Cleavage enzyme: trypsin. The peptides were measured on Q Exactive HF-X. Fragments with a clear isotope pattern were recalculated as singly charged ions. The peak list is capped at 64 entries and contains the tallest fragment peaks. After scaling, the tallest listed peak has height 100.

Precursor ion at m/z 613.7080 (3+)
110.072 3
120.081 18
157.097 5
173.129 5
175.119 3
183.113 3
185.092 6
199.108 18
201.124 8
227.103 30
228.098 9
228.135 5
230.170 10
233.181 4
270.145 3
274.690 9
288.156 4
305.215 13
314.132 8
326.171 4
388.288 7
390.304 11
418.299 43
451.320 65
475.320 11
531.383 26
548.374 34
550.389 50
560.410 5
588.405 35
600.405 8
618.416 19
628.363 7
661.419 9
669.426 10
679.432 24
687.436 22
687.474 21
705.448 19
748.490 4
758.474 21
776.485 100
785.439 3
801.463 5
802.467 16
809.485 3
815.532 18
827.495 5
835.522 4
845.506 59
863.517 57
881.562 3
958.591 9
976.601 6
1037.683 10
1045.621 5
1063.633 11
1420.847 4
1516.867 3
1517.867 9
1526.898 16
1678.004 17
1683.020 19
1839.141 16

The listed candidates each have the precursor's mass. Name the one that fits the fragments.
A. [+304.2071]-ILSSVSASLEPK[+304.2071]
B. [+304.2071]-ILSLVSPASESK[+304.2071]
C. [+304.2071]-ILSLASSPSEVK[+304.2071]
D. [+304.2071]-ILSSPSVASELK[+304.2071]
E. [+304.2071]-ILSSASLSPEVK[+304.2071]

Candidate E.

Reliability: confident
Peak labels: 157.097 -> SP-CO internal | 173.129 -> LS-CO internal | 183.113 -> LS-H2O internal | 185.092 -> SP internal | 199.108 -> PE-CO internal | 201.124 -> LS internal | 227.103 -> PE internal | 270.145 -> LSS-H2O internal | 288.156 -> LSS internal | 305.215 -> cleaved tag | 314.132 -> SPE internal | 326.171 -> PEV internal | 390.304 -> a1 | 418.299 -> b1 | 451.320 -> y1 | 531.383 -> b2 | 550.389 -> y2 | 600.405 -> b3-H2O | 618.416 -> b3 | 661.419 -> y3-H2O | 679.432 -> y3 | 687.436 -> b4-H2O | 705.448 -> b4 | 748.490 -> a5 | 758.474 -> b5-H2O | 776.485 -> b5 | 835.522 -> a6 | 845.506 -> b6-H2O | 863.517 -> b6 | 958.591 -> b7-H2O | 976.601 -> b7 | 1045.621 -> b8-H2O | 1063.633 -> b8